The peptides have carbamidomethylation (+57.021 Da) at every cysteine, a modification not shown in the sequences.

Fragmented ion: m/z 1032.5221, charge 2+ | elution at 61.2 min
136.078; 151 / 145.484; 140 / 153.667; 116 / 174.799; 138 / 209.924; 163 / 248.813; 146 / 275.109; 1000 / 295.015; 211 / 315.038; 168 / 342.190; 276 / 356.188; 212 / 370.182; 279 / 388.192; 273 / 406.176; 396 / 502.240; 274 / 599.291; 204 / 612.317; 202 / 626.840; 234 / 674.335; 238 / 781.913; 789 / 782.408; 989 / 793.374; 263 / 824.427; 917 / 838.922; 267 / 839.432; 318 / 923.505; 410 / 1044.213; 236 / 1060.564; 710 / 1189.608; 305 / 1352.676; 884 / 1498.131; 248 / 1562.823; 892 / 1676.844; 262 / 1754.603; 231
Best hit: (+42.01)-MTINPIYEHVGYTTLNR
Match confidence: near certain, 99%
Elemental formula: C92H142N24O28S; Monoisotopic mass: 2063.0146 Da; Mass error: +7.3 ppm; Bonds covered: 9 of 16; Protein's organism: Homo sapiens; Order not shown by the fragments: M1-T2, G11-R17
Fragment assignments:
136.078; 151 imm(Y) / 145.484; 140 ? / 153.667; 116 ? / 174.799; 138 ? / 209.924; 163 ? / 248.813; 146 ? / 275.109; 1000 b_2 / 295.015; 211 ? / 315.038; 168 ? / 342.190; 276 ? / 356.188; 212 ? / 370.182; 279 b_3-H2O / 388.192; 273 b_3 / 406.176; 396 ? / 502.240; 274 b_4 / 599.291; 204 b_5 / 612.317; 202 ? / 626.840; 234 ? / 674.335; 238 ? / 781.913; 789 y_13++ / 782.408; 989 y_13++ 13C / 793.374; 263 ? / 824.427; 917 y_7 / 838.922; 267 y_14++ / 839.432; 318 ? / 923.505; 410 y_8 / 1044.213; 236 ? / 1060.564; 710 y_9 / 1189.608; 305 y_10 / 1352.676; 884 y_11 / 1498.131; 248 ? / 1562.823; 892 y_13 / 1676.844; 262 y_14 / 1754.603; 231 ?

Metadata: The sample was obtained from Homo sapiens. The digestion used trypsin. For these spectra the fragmentation method was HCD.